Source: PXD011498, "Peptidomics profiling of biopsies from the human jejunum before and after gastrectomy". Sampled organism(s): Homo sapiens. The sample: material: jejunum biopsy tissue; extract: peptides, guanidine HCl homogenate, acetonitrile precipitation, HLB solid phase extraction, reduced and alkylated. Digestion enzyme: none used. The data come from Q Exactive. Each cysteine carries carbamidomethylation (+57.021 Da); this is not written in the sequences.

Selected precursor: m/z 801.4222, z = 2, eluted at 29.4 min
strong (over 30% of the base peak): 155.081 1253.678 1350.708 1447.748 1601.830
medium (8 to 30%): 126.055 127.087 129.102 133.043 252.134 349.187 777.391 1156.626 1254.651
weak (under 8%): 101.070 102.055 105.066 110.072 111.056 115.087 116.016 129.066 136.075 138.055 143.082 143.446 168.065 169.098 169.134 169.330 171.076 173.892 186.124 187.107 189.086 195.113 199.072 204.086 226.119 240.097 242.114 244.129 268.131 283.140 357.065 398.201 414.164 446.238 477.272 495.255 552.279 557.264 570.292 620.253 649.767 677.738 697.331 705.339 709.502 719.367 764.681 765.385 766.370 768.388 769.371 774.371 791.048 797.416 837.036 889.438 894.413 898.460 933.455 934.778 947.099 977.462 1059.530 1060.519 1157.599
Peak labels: 398.201 y4 | 495.255 y5 +P | 552.279 y6 +G | 777.391 y8 +PQ | 1156.626 y12 | 1253.678 y13 +P | 1350.708 y14 +P | 1447.748 y15 +P | 155.081 b2 +GP | 252.134 b3 +P | 349.187 b4 +P | 446.238 b5 +P | 283.140 y3-H2O | 570.292 y12-NH3(2+) | 127.087 a2 | 1601.830 precursor | 186.124 internal GK | 195.113 internal PP | 226.119 internal PQ | 101.070 immonium Q
Interpretation: GPPPPPPGKPQGPPPQG (0.99)
PTMs: none | Mass error: -3.9 ppm | Explained intensity: 68% | Bond coverage: 8 of 16 | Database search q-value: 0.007 | Protein match: Salivary acidic proline-rich phosphoprotein 1/2 (PRH1, P02810) | Organism: Homo sapiens | Precursor neutral mass: 1600.830 Da